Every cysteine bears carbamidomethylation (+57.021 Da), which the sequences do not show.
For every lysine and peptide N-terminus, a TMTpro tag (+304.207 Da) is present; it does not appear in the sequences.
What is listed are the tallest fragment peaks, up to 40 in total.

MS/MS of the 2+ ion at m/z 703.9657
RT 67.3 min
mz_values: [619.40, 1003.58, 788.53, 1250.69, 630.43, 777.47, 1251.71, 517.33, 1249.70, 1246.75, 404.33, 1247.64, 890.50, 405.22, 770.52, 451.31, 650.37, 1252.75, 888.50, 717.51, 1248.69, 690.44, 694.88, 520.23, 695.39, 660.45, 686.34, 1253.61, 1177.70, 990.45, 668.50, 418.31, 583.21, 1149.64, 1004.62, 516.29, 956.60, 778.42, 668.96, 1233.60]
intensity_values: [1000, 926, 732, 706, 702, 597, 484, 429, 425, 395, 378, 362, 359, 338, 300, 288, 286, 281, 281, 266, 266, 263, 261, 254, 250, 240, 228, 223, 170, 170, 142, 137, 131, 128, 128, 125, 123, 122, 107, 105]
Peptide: VLISAPAK [99%]
PTMs: only the fixed ones; Error: +1.0 ppm; Explained intensity: 52%; Cleavages seen: 6 of 7; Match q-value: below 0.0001; Protein match: NAD-dependent glyceraldehyde-3-phosphate dehydrogenase (KY5_1871c, A0A291Q5A1); Location: 118-125; Residues the ladder does not order: P6-A7
Annotated peaks: y1 (451.31); y3 (619.40); y4 (690.44); y5 (777.47); y6 (890.50); y7 (1003.58); b1 (404.33); b2 (517.33); b3 (630.43); b4 (717.51); b5 (788.53); b7 (956.60); b5-H2O (770.52); precursor-H2O^2 (694.88); y5 13C (778.42); y7 13C (1004.62)

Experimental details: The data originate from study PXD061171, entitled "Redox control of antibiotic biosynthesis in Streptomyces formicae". Source organism: Streptomyces formicae. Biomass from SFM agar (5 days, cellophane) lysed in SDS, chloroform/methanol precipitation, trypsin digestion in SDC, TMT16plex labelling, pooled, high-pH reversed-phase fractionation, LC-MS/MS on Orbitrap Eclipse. Cleavage enzyme: trypsin. How were the spectra acquired? On Orbitrap Eclipse, using CID. MS2 resolution: low (0.5 m/z tolerance).